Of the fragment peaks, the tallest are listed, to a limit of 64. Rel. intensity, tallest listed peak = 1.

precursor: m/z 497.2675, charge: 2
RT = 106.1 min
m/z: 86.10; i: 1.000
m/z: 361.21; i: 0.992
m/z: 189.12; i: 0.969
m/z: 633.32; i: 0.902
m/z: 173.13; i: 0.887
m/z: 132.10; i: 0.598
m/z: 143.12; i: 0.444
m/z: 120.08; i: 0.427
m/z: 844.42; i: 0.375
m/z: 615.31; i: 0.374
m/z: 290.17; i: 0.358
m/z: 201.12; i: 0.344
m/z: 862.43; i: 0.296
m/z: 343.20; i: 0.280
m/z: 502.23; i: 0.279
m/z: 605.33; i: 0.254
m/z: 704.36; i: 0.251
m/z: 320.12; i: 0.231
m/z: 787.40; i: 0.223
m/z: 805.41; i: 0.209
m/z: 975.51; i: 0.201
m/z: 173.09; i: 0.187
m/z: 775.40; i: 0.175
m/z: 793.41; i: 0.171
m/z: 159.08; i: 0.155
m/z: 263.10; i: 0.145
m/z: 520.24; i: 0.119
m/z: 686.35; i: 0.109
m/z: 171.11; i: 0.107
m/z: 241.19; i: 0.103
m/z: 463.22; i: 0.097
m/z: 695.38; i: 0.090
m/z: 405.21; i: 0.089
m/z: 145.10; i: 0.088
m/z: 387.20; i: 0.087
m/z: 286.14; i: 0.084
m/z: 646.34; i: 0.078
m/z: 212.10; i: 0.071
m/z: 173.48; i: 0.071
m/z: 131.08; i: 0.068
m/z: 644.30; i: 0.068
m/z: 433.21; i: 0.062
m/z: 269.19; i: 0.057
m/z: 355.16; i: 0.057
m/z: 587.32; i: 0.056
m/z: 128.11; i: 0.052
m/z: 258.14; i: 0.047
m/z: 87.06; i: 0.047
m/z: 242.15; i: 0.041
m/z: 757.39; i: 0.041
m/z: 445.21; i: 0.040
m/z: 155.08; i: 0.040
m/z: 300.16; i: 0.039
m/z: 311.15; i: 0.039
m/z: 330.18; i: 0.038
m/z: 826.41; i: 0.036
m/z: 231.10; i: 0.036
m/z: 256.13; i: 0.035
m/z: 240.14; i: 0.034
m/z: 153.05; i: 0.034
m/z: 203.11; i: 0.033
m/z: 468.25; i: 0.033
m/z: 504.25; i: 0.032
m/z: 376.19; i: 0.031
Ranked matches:
  SLFDGIATGL	99%
Mods: none | Molecular formula: C45H72N10O15 | Monoisotopic mass: 992.5179 Da | Intensity explained: 85% | Backbone bonds with an ion: 8 of 9 | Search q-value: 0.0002 | From protein: DNA (cytosine-5)-methyltransferase 3A (DNMT3A, Q9Y6K1) | Location: 638-647 | Taxon: Homo sapiens | Precursor neutral mass: 992.520 Da | Residues the ladder does not order: S1-L2
Fragment matches: 86.10 imm L/I, 120.08 imm F, 131.08 int(TG-28), 132.10 y1, 145.10 int(AT-28), 155.08 int(AT-18), 159.08 int(TG), 171.11 y2-18, 173.09 int(AT), 173.13 a2, 189.12 y2, 201.12 b2, 242.15 int(GIA), 263.10 int(FD), 286.14 int(DGI), 290.17 y3, 320.12 int(FDG), 330.18 b3-18, 343.20 y4-18, 361.21 y4, 376.19 int(LFD), 433.21 int(LFDG), 445.21 b4-18, 463.22 b4, 502.23 b5-18, 520.24 b5, 605.33 a6, 615.31 b6-18, 633.32 b6, 646.34 y7, 686.35 b7-18, 704.36 b7, 775.40 y8-18, 787.40 b8-18, 793.41 y8, 805.41 b8, 844.42 b9-18, 862.43 b9

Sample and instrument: The sample was prepared from Homo sapiens. Conditions of this sample: run type: fraction series; strain: SK-N-MC expressing HLA-A*02:01; material: cells; health: Ewing sarcoma; treatment: untreated; extract: HLA class I peptides (bb7.2 immunoprecipitation); fraction: 4. No protease digestion was performed before the peptides were measured. Measured on Orbitrap Fusion.